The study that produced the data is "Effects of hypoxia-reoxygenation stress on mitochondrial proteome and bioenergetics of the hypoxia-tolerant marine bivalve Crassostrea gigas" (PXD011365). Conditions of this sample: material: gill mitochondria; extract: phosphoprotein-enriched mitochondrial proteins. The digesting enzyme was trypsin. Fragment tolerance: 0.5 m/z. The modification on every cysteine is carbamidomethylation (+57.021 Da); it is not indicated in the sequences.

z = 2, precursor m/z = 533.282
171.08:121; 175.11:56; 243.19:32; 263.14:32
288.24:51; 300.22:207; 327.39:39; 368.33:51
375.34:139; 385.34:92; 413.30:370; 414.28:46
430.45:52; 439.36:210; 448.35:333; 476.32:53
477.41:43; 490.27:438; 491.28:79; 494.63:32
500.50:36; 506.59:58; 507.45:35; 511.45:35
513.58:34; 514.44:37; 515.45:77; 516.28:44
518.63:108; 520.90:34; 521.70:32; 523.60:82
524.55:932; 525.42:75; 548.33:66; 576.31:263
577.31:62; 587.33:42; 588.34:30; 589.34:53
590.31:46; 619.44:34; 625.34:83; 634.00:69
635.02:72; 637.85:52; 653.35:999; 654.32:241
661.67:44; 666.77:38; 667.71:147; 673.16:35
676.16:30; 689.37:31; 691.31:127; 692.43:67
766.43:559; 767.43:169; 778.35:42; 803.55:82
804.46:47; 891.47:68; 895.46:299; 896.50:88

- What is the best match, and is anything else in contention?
  GLELYDSIR (99%)

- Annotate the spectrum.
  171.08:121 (b2); 175.11:56 (y1); 243.19:32 (n/a); 263.14:32 (n/a)
288.24:51 (y2); 300.22:207 (b3); 327.39:39 (n/a); 368.33:51 (n/a)
375.34:139 (y3); 385.34:92 (n/a); 413.30:370 (b4); 414.28:46 (b4 M+1)
430.45:52 (n/a); 439.36:210 (y7-H2O^2); 448.35:333 (y7^2); 476.32:53 (n/a)
477.41:43 (n/a); 490.27:438 (y4); 491.28:79 (y4 M+1); 494.63:32 (n/a)
500.50:36 (n/a); 506.59:58 (n/a); 507.45:35 (n/a); 511.45:35 (n/a)
513.58:34 (n/a); 514.44:37 (n/a); 515.45:77 (n/a); 516.28:44 (n/a)
518.63:108 (n/a); 520.90:34 (n/a); 521.70:32 (n/a); 523.60:82 (n/a)
524.55:932 (precursor-H2O^2); 525.42:75 (n/a); 548.33:66 (a5); 576.31:263 (b5)
577.31:62 (b5 M+1); 587.33:42 (n/a); 588.34:30 (n/a); 589.34:53 (n/a)
590.31:46 (n/a); 619.44:34 (n/a); 625.34:83 (n/a); 634.00:69 (n/a)
635.02:72 (n/a); 637.85:52 (n/a); 653.35:999 (y5); 654.32:241 (y5 M+1)
661.67:44 (n/a); 666.77:38 (n/a); 667.71:147 (n/a); 673.16:35 (n/a)
676.16:30 (n/a); 689.37:31 (n/a); 691.31:127 (b6); 692.43:67 (b6 M+1)
766.43:559 (y6); 767.43:169 (y6 M+1); 778.35:42 (b7); 803.55:82 (n/a)
804.46:47 (n/a); 891.47:68 (b8); 895.46:299 (y7); 896.50:88 (y7 M+1)

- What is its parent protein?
  Estradiol 17-beta-dehydrogenase 12 (A0A8W8N477), residues 118 to 126.

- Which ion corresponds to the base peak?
  It is y5 at m/z 653.35: the last 5 residues (YDSIR), charge 1+.

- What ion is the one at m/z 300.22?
  The peak at m/z 300.22 is the ion b3, which here means the first 3 residues (GLE), charge 1+.